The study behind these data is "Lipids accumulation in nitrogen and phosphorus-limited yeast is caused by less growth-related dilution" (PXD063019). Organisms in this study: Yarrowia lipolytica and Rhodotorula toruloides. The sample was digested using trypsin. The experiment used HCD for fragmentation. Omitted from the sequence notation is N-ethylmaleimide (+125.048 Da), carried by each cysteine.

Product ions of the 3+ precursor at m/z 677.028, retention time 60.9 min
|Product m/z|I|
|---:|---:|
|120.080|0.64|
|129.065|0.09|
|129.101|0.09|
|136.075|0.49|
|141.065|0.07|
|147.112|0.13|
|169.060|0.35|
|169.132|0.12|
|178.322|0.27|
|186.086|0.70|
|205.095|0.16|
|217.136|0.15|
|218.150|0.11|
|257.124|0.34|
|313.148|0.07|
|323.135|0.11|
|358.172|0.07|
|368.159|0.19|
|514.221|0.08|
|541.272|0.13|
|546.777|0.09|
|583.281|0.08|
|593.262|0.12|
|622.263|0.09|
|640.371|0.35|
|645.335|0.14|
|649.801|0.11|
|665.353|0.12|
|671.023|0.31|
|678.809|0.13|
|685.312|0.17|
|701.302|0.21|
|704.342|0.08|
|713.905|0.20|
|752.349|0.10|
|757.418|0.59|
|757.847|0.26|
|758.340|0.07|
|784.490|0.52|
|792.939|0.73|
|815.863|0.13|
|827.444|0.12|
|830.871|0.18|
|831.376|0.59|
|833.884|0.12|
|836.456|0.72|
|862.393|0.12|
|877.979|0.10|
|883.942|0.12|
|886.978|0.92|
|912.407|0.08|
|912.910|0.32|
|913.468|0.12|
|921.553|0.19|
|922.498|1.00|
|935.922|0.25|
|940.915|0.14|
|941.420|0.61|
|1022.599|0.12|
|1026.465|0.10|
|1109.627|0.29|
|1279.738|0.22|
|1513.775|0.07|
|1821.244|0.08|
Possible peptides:
- GQATSASFGLSTHPALATLAK | very strong
Elemental formula: C89H145N25O29
Matched intensity: 58%
Backbone bonds with an ion: 13 of 20
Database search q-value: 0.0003
Order not shown by the fragments: G1-Q2, G9-L10, P14-L19
Peak annotations: [(922.498, "y19++"), (886.978, "y18++"), (792.939, "y16++"), (836.456, "y17++"), (186.086, "b2"), (120.080, "imm(F)"), (757.418, "y15++"), (784.490, "y8"), (640.371, "y13++"), (169.060, "b2-NH3"), (257.124, "b3"), (671.023, "p-H2O+++"), (1109.627, "y11"), (1279.738, "y13"), (713.905, "y14++"), (921.553, "y9"), (205.095, "int(FG)"), (147.112, "y1"), (1022.599, "y10"), (827.444, "y17-H2O++"), (218.150, "y2"), (877.979, "y18-H2O++"), (129.101, "y1-H2O"), (358.172, "b4")]